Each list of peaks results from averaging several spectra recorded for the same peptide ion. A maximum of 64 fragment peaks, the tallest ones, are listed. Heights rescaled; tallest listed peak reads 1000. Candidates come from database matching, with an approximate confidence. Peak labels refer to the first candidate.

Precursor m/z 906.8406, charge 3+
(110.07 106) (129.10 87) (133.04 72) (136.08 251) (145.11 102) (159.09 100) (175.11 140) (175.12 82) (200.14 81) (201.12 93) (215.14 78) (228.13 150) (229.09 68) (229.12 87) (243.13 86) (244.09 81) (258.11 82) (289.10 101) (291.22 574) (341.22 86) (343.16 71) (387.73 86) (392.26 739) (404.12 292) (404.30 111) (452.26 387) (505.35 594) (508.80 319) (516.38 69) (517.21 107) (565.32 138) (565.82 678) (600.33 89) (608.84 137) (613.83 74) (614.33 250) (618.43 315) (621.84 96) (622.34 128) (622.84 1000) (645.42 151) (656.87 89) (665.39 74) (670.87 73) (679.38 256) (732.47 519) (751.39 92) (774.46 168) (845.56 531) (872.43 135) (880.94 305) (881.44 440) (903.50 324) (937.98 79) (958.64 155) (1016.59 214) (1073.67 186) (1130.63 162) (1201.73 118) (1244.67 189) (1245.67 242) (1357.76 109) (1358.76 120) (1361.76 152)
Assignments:
291.22,y1
392.26,y2
505.35,y3
618.43,y4
732.47,y5
845.56,y6
958.64,y7
1073.67,y8
1201.73,y9
1361.76,y10
516.38,b2
645.42,b3
774.46,b4
387.73,b4 2+
903.50,b5
452.26,b5 2+
1016.59,b6
508.80,b6 2+
1130.63,b7
565.82,b7 2+
1244.67,b8
622.84,b8 2+
1357.76,b9
679.38,b9 2+
880.94,b12 2+
613.83,b8-H2O 2+
614.33,b8-NH3 2+
670.87,b9-NH3 2+
872.43,b12-NH3 2+
200.14,internal-LN-CO
201.12,internal-VE-CO
215.14,internal-LT
228.13,internal-LN
229.09,internal-NN
229.12,internal-VE
243.13,internal-EL
244.09,internal-QD
289.10,internal-C(+57.02)Q
341.22,internal-ILN
404.12,internal-C(+57.02)QD
517.21,internal-IC(+57.02)QD
133.04,imm. C(cam)
145.11,whole tag
881.44,b12 2+ iso1
1245.67,b8 iso1
1358.76,b9 iso1
What it could be:
- (+144.10)-K(+144.10)VEEELNNIC(+57.02)QDILNLLTK(+144.10) - confident, 99%
Mods: an iTRAQ 4-plex tag on the N-terminus, an iTRAQ 4-plex tag on K1, carbamidomethylation on C10 and an iTRAQ 4-plex tag on K19 | Calculated mass: 2717.4999 Da | Matched intensity: 85% | Cleavages seen: 17 of 18 | Species: Plasmodium falciparum | Order not shown by the fragments: K1-V2

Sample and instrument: Sampled organism(s): Plasmodium falciparum. The fragments were produced by HCD.